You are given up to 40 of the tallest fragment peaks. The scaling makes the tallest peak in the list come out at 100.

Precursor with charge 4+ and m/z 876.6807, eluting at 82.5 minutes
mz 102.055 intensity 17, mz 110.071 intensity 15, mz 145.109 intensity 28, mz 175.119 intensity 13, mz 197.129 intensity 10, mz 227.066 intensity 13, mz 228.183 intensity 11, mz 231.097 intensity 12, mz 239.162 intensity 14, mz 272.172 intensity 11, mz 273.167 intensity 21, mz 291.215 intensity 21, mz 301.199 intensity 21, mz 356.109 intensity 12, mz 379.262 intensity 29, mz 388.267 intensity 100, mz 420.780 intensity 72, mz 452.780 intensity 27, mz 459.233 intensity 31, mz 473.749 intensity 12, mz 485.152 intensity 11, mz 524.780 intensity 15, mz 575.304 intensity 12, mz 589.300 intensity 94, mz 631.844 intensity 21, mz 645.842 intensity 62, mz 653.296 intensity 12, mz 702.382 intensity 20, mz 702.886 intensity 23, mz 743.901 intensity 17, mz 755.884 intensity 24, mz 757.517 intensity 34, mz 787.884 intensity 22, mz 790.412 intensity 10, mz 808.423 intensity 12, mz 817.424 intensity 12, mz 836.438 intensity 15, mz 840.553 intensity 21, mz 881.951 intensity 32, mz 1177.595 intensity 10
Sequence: (+144.10)-QADSETK(+144.10)EIITEEPS(+79.97)EEEADM(+15.99)PK(+144.10)PK(+144.10) [more likely than not, 65%]; alternatively (+144.10)-QADSETK(+144.10)EIIT(+79.97)EEPSEEEADM(+15.99)PK(+144.10)PK(+144.10) [less likely, 35%]
Protein: Nucleolar RNA helicase 2 (Ddx21, Q9JIK5); Protein positions: 104-128; Protein's organism: Mus musculus
Assigned peaks (top candidate): 291.215 y1 | 388.267 y2 | 757.517 y4 | 379.262 y4²⁺ | 452.780 y5²⁺ | 273.167 b1 | 459.233 b3 | 524.780 b7²⁺ | 1177.595 b8 | 589.300 b8²⁺ | 645.842 b9²⁺ | 702.382 b10²⁺ | 817.424 b12²⁺ | 881.951 b13²⁺ | 840.553 y5-CH4SO | 420.780 y5-CH4SO²⁺ | 743.901 b11-H2O²⁺ | 808.423 b12-H2O²⁺ | 231.097 internal-ET | 102.055 immonium E | 145.109 intact tag | 702.886 b10²⁺ isotope

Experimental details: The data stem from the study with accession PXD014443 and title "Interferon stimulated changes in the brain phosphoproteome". organism=Mus musculus. The sample: material: primary astrocytes; extract: singly phosphorylated peptides; fraction: 2. Protease: trypsin. Instrument: Q Exactive.